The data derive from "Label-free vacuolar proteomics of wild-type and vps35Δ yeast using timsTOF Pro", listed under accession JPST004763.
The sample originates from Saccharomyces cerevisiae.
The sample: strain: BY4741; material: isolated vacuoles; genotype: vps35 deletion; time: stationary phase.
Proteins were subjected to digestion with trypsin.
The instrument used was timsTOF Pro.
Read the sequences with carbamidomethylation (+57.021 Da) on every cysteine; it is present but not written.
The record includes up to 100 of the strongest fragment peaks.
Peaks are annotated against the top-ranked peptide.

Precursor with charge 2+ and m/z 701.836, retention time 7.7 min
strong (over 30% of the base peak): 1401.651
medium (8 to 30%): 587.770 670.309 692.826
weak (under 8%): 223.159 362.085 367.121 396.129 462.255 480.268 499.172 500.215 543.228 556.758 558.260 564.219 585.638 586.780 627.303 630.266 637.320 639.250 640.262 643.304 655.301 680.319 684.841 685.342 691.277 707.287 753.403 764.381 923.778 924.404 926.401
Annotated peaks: 462.255 [y4]; 764.381 [y7 +NST]; 924.404 [y8 +C]; 587.770 [y10++ +LH]; 637.320 [y11++ +V]; 692.826 [precursor-H2O++]
First choice: EVLHCNSTDTVK
Match probability: 0.90
Mods: only the fixed ones
Chemical formula: C57H95N17O22S
Matched intensity: 19%
Organism: Saccharomyces cerevisiae
Stretches of unproven order: L3-H4, N6-T8, D9-K12